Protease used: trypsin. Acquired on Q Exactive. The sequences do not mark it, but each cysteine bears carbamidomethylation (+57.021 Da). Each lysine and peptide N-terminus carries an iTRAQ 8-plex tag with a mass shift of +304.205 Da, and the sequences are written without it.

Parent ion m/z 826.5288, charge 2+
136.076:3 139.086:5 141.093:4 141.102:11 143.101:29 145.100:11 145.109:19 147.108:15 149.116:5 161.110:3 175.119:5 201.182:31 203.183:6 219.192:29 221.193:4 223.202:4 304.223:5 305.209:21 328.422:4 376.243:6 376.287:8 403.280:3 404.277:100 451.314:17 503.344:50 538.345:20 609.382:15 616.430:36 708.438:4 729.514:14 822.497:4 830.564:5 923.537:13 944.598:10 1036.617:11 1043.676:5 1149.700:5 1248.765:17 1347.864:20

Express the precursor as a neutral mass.
Result 1651.043 Da; calc: (m/z − 1.00728) × 2.

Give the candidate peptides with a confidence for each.
1. VVIITNVASK | confident

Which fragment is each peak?
y1 (451.314) | y2 (538.345) | y3 (609.382) | y4 (708.438) | y5 (822.497) | y6 (923.537) | y7 (1036.617) | y8 (1149.700) | y9 (1248.765) | b1 (404.277) | b2 (503.344) | b3 (616.430) | b4 (729.514) | b5 (830.564) | b6 (944.598) | b7 (1043.676) | a1 (376.287) | whole tag (305.209)